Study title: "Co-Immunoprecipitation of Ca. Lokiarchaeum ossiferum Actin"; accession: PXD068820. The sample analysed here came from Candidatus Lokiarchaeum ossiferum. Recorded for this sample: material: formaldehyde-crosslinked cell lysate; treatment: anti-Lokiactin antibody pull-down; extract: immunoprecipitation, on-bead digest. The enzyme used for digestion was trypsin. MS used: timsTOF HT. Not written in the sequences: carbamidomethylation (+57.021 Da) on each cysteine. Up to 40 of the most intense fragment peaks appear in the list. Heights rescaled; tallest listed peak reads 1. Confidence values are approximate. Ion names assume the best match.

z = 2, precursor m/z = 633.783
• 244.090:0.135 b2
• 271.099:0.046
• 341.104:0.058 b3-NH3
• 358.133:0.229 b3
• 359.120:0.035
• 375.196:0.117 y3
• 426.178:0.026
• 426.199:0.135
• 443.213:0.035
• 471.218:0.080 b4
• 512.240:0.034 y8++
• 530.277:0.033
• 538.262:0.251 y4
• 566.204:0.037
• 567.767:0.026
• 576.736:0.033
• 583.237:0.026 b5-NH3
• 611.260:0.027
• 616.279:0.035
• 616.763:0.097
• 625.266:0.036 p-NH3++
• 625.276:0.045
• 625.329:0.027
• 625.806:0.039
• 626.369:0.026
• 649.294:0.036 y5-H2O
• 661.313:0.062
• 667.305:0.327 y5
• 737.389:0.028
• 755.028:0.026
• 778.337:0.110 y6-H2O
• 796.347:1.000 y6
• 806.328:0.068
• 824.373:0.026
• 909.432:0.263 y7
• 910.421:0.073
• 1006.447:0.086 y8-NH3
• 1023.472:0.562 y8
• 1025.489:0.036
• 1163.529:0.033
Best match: DQNIEEYEAR
Confidence: 0.99
Alternative assignments: none found
Mods: none | Molecular formula: C52H79N15O22 | Share of listed intensity explained: 76% | Cleavages seen: 6 of 9 | Measured neutral mass: 1265.551 Da